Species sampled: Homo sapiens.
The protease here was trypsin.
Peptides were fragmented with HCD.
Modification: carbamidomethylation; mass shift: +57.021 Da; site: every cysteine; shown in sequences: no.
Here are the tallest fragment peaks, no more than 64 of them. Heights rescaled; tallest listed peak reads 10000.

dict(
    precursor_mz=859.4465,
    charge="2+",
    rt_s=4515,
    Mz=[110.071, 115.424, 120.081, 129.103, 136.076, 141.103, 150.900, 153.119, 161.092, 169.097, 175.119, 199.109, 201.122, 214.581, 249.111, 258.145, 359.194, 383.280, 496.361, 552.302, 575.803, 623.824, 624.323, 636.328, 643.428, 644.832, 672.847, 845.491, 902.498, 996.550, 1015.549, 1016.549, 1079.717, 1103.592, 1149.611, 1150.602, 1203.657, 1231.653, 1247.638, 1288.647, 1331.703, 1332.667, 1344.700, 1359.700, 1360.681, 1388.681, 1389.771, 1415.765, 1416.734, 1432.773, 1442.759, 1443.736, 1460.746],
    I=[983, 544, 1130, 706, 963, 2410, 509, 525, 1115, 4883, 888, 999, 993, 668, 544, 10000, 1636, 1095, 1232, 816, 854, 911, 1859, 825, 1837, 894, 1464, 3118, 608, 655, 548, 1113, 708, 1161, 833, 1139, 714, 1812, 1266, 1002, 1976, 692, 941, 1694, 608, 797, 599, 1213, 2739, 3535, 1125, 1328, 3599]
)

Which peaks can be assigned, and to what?
- y3+, 258.145
- int(PA), 169.097
- b14+, 1460.746
- b7+, 845.491
- int(PA-CO), 141.103
- a13+, 1331.703
- b5+, 643.428
- b11+, 1231.653
- b13+, 1359.700
- y4+, 359.194
- b14-NH3+, 1443.736
- b4+, 496.361
- b10+, 1103.592
- imm(F), 120.081
- b14-H2O+, 1442.759
- y2+, 161.092
- b9+, 1016.549
- b3+, 383.280
- b12+, 1288.647
- int(TP), 199.109
- b12++, 644.832
- b12-NH3++, 636.328
- b10++, 552.302
- b8+, 902.498

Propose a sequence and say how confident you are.
* RLLLFSDGNSQGATPAA, firm, 99%

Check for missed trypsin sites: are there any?
1 missed: after R1.

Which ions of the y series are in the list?
y2, y3 and y4.